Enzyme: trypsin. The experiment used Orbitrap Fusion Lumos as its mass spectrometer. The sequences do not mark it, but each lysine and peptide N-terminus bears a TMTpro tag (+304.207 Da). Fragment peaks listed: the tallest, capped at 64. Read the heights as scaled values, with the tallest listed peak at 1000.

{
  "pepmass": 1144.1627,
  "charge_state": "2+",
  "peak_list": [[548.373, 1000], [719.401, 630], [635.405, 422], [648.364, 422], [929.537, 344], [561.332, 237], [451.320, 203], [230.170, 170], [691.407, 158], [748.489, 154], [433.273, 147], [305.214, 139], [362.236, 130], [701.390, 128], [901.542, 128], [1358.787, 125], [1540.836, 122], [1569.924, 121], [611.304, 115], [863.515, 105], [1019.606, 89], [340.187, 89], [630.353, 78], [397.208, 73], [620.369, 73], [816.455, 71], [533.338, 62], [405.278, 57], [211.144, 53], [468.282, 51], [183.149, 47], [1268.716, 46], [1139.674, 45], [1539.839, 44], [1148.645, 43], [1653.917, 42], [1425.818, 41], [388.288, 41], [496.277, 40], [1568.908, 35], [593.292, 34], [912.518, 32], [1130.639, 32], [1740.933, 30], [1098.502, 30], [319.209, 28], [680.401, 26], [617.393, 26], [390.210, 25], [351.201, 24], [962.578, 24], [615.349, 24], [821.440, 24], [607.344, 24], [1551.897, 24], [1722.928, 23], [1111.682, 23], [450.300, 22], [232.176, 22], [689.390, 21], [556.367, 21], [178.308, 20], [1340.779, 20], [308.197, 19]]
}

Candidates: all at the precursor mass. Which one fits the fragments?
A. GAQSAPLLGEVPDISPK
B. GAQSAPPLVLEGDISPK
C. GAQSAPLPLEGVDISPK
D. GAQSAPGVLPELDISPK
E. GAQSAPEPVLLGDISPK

Best fit: C

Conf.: 99%
Matched peaks: internal PL-28 = 183.149; internal PL = 211.144; tag ion = 305.214; internal PLP = 308.197; internal PLE = 340.187; b1 = 362.236; internal PLEG = 397.208; a2 = 405.278; b2 = 433.273; y1 = 451.320; internal PLEGV = 496.277; a3 = 533.338; y2 = 548.373; b3 = 561.332; internal PLPLEG = 607.344; internal PLEGVD = 611.304; y3-18 = 617.393; a4 = 620.369; b4-18 = 630.353; y3 = 635.405; b4 = 648.364; a5 = 691.407; b5-18 = 701.390; b5 = 719.401; y4 = 748.489; b6 = 816.455; y5 = 863.515; a7 = 901.542; b7-17 = 912.518; b7 = 929.537; y6 = 962.578; y7 = 1019.606; a9 = 1111.682; y8-18 = 1130.639; b9 = 1139.674; y8 = 1148.645; b10 = 1268.716; y10-18 = 1340.779; y10 = 1358.787; b13 = 1539.839; y12-17 = 1551.897; y12 = 1568.908; b15-17 = 1722.928